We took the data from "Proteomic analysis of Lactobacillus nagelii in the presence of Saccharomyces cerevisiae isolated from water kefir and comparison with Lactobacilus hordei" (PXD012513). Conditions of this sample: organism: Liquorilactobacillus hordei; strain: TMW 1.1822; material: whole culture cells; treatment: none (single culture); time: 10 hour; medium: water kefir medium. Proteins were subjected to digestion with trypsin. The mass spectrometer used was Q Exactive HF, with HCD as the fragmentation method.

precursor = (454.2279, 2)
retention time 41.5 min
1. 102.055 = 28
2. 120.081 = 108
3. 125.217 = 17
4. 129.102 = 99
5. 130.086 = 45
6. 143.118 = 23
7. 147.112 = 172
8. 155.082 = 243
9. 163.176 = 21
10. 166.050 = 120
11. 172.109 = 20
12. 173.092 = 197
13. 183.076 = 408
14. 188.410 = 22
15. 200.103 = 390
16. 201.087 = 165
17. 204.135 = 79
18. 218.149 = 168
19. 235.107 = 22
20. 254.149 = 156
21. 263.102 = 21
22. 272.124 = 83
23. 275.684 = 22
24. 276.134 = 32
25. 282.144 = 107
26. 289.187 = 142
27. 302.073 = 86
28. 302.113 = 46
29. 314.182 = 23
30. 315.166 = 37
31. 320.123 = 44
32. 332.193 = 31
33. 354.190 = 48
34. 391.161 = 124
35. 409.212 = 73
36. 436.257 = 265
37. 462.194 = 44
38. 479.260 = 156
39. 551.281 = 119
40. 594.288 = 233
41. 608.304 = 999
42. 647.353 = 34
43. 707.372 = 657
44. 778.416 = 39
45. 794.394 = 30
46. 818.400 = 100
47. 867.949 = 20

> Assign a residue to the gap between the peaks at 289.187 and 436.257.
The residue mass of phenylalanine (F) is 147.068, which matches the gap of 147.070.

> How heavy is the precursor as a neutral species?
The m/z less the proton mass (1.00728), all multiplied by 2, is 906.441 Da.

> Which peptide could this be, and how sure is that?
EAVGDFAAK (very strong, 99%)

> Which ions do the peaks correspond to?
| m/z | ion |
|---|---|
| 102.055 | a1+ |
| 120.081 | immonium F |
| 129.102 | y1-H2O+ |
| 130.086 | y1-NH3+ |
| 147.112 | y1+ |
| 173.092 | a2+ |
| 183.076 | b2-H2O+ |
| 201.087 | b2+ |
| 218.149 | y2+ |
| 235.107 | int DF-CO |
| 263.102 | int DF |
| 272.124 | int VGD |
| 282.144 | b3-H2O+ |
| 289.187 | y3+ |
| 320.123 | int GDF |
| 354.190 | y7++ |
| 391.161 | int GDFA |
| 436.257 | y4+ |
| 551.281 | y5+ |
| 608.304 | y6+ |
| 707.372 | y7+ |
| 778.416 | y8+ |

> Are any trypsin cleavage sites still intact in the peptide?
Zero.